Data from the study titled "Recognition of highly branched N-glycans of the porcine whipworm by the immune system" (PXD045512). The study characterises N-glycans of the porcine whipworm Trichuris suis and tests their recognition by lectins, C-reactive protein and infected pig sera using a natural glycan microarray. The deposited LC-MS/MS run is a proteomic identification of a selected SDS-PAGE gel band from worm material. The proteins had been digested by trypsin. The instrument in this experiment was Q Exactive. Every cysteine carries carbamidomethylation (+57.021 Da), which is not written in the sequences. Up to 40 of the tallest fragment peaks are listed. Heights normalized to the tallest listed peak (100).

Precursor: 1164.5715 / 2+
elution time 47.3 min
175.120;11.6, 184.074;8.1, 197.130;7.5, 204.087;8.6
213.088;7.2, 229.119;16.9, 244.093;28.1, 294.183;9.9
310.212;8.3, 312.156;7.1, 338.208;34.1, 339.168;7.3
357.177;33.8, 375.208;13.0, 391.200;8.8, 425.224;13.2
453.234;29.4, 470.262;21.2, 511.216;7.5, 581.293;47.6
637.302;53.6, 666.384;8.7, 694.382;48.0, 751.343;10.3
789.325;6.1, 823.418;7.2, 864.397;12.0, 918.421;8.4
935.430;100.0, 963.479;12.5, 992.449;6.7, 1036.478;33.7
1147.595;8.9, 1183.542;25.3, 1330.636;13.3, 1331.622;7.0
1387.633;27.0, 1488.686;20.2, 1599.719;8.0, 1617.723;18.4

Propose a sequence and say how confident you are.
QIIDQIETGFFTPSNPDMFK
Match confidence: very likely
Other candidates: n/a

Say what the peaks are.
294.183 is y(2); 425.224 is y(3); 637.302 is y(5); 751.343 is y(6); 935.430 is y(8); 1036.478 is y(9); 1183.542 is y(10); 1330.636 is y(11); 1387.633 is y(12); 1488.686 is y(13); 1617.723 is y(14); 470.262 is b(4); 918.421 is y(8)-17; 1599.719 is y(14)-18; 338.208 is b(3)-17; 453.234 is b(4)-17; 581.293 is b(5)-17; 694.382 is b(6)-17; 823.418 is b(7)-17; 213.088 is int. PD; 229.119 is int. ID; 244.093 is int. DQ; 357.177 is int. IDQ; 511.216 is int. PSNPD

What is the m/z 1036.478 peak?
Identity of m/z 1036.478: y(9) - the last 9 residues (TPSNPDMFK), charge 1+.

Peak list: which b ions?
b4.